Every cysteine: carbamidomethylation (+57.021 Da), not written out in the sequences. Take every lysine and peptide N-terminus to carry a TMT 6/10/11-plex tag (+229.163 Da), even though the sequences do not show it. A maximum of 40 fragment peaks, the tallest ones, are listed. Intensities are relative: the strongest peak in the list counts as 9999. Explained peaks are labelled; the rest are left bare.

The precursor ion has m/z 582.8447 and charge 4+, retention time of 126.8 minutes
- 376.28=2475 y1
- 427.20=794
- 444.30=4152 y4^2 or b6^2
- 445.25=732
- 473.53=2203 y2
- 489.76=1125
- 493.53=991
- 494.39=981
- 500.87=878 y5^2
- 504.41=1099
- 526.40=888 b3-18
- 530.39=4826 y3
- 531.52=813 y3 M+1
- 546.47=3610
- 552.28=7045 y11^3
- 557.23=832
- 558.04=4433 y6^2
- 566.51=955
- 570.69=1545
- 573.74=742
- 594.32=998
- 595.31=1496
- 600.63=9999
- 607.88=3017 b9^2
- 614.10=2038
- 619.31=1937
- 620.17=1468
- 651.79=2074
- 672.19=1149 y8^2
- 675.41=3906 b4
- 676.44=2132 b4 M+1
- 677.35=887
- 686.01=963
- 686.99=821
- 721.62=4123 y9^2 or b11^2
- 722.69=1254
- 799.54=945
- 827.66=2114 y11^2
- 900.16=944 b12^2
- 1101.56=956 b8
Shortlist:
#1 NISMPDVDLNLKGPK	0.99
Modifications: only the fixed ones
Formula: C95[13C]12H181N22[15N]3O29S
Theoretical neutral mass: 2327.3491 Da
Precursor mass error: +0.2 ppm
Intensity explained: 55%
Backbone bonds with an ion: 8 of 14
From protein: Neuroblast differentiation-associated protein AHNAK (AHNAK, Q09666)
Location: 2452-2466
Precursor neutral mass: 2327.350 Da
Residues whose order the peaks leave open: N1-M4, P5-V7, L11-K12

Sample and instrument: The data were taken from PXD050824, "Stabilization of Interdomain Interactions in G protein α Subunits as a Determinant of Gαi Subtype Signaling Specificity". Sample: Homo sapiens. Protein cleavage by trypsin. MS instrument: Orbitrap Fusion | fragmentation: CID. Fragment m/z values are accurate only to about 0.5.